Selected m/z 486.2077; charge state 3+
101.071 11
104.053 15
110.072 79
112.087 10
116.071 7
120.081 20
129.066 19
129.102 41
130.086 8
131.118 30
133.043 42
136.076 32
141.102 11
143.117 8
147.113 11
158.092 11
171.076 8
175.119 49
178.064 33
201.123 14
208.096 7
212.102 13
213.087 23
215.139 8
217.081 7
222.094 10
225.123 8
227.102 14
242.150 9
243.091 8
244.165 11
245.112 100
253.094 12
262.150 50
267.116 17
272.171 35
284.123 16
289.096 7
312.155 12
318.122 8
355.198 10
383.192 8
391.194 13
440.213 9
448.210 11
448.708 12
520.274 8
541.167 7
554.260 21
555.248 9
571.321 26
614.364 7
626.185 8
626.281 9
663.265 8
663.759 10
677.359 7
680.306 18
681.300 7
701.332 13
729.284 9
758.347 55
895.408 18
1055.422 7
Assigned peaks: 175.119: y1 +R; 262.150: y2 +S; 391.194: y3 +E; 554.260: y4 +Y; 701.332: y5 +F; 758.347: y6 +G; 895.408: y7 +H; 448.210: y7^2+; 1055.422: y8 +C[Carbamidomethyl]; 242.150: b2 +LQ; 158.092: y1-NH3; 663.265: y10-H2O^2+; 663.759: y10-NH3^2+; 225.123: b2-NH3; 101.071: immonium Q; 110.072: immonium H; 112.087: immonium R-NH3; 120.081: immonium F; 133.043: immonium C(cam); 136.076: immonium Y; 448.708: y7^2+ M+1
Rank 1: LQC[Carbamidomethyl]C[Carbamidomethyl]HGFYESR (99%)
Mods: carbamidomethylation on C3 and carbamidomethylation on C4
Monoisotopic mass: 1455.6024 Da
Matched intensity: 43%
Cleavages seen: 9 of 10
Source protein: Platelet endothelial aggregation receptor 1 (PEAR1, Q5VY43)
Neutral mass: 1455.601 Da

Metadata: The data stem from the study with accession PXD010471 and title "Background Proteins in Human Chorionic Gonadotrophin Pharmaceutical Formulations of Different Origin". The sample derives from Homo sapiens. Proteins were cut into peptides with trypsin. The measurements used Q Exactive as the mass spectrometer and HCD for fragmentation.